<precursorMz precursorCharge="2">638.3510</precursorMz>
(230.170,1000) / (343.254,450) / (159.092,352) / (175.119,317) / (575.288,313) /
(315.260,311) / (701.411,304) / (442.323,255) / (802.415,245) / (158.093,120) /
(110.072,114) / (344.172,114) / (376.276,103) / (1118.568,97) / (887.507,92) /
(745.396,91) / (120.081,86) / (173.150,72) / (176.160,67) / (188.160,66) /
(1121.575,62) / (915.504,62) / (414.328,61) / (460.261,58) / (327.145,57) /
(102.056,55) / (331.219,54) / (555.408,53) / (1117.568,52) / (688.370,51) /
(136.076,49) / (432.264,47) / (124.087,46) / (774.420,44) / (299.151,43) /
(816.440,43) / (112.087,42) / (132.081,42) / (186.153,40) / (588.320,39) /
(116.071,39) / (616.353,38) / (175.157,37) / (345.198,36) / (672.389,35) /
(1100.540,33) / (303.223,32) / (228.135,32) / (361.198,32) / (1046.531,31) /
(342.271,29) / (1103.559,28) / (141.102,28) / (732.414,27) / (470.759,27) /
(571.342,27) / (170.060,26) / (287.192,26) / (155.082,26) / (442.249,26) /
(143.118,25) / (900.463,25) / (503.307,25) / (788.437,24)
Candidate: (+229.16)-TEDIGGLWR
Match confidence: near certain, 99%
Elemental formula: C54[13C]4H91N14[15N]O17; Intensity explained: 56%; Backbone bonds with an ion: 8 of 8; Organism: Mus musculus; Observed mass: 1274.687 Da; Order taken from the database: none
Ions assigned:
- intact tag, 230.17
- imm(W), 159.09
- y1, 175.12
- b3, 575.29
- y6, 701.41
- b6, 802.42
- y1-NH3, 158.09
- y2-NH3, 344.17
- a7, 887.51
- b5, 745.40
- b7, 915.50
- b2, 460.26
- imm(E), 102.06
- b1, 331.22
- b4, 688.37
- a2, 432.26
- a6, 774.42
- y7, 816.44
- imm(R-NH3), 112.09
- a1, 303.22
- int(IGG), 228.14
- y2, 361.20
- b2-H2O, 442.25

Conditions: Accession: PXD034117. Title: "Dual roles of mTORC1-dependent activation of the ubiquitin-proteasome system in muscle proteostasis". The sample derives from Mus musculus. Experimental condition: material: skeletal muscle. The digest was prepared with trypsin. Source instrument: Q Exactive HF.